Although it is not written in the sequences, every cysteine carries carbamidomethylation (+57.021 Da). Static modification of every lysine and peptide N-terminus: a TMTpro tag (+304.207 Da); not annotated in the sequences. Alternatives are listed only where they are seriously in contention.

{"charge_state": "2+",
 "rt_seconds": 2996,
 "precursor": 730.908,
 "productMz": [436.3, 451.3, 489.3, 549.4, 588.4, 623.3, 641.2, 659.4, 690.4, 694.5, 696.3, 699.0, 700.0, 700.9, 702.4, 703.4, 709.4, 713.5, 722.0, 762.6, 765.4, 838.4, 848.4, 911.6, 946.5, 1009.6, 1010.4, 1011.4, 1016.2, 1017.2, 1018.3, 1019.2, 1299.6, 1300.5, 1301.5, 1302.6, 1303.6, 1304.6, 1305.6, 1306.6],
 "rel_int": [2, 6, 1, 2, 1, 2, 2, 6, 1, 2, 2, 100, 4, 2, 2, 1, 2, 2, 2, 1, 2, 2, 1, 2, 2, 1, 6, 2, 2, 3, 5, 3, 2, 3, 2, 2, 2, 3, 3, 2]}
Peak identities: 436.3 b1, 451.3 y1, 623.3 y3, 694.5 y4, 696.3 b3, 722.0 precursor-H2O^2, 838.4 b5, 1010.4 b7, 1011.4 b7 M+1
Best hit: MLM(ox)AAGDK (fair, 75%); M(ox)LMAAGDK (speculative, 15%)
Protein: Parvalbumin alpha (PVALB, P20472)
Protein positions: 85-92
Organism: Homo sapiens
Precursor neutral mass: 1459.801 Da

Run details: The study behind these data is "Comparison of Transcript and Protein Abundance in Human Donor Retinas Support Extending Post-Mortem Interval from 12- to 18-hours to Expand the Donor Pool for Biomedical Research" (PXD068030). The material is from Homo sapiens. Retina punches were lysed in SDS/TEAB by bead beating and sonication, then S-Trap trypsin digested and TMTpro 16-plex labelled. The mixture was split into 20 online high-pH fractions, then run on low-pH 140-min RP LC on an Orbitrap Eclipse with SPS-MS3. The sample: material: retina (macular punch inferior to fovea); mixed in multiplex: post-mortem interval 12 h and 18 h, 7 donors; fraction: high pH fraction 32% acetonitrile. The protease here was trypsin. Instrument used: Orbitrap Eclipse. Fragmentation used: CID. Fragment m/z values are accurate only to about 0.5.